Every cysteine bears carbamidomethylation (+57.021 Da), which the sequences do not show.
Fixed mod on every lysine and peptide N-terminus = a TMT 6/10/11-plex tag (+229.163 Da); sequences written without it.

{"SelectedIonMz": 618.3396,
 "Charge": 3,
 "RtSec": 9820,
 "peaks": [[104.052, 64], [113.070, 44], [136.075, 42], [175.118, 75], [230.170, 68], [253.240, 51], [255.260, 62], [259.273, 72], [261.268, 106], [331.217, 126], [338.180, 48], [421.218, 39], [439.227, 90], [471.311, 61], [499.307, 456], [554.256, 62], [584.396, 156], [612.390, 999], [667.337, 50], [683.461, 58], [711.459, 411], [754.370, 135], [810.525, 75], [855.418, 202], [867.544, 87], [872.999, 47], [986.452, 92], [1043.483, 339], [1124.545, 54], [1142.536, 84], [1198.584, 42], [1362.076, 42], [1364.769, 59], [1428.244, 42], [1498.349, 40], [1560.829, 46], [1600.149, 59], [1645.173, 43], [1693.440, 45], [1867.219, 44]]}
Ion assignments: 175.118 is y1 +R, 338.180 is y2 +Y, 439.227 is y3 +T, 554.256 is y4 +D, 667.337 is y5 +L, 754.370 is y6 +S, 855.418 is y7 +T, 986.452 is y8 +M, 1043.483 is y9 +G, 1142.536 is y10 +V, 331.217 is b1 +T, 499.307 is b3 +PA, 612.390 is b4 +L, 711.459 is b5 +V, 810.525 is b6 +V, 867.544 is b7 +G, 421.218 is y3-H2O, 1124.545 is y10-H2O, 471.311 is a3, 584.396 is a4, 683.461 is a5, 104.052 is Imm-M, 136.075 is Imm-Y, 230.170 is whole tag
Match: TPALVVGMTSLDTYR (0.99)
Formula: C79[13C]4H138N19[15N]O25S; Monoisotopic mass: 1851.9967 Da; Precursor mass error: +0.1 ppm; Cleavages seen: 13 of 14; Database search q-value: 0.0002; Measured neutral mass: 1851.997 Da; Order not fixed by the main ion series: P2-A3

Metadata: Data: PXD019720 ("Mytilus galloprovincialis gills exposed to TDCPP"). The sample under study is from Mytilus galloprovincialis. Sample details: run type: fraction series; material: gills; mixed conditions: control, solvent control (acetone) and TDCPP 10 µg/L at 7 and 28 days; extract: high pH reversed-phase peptide fraction; fraction: fraction 7. Enzymatic digestion was performed using trypsin. The data come from LTQ Orbitrap Elite.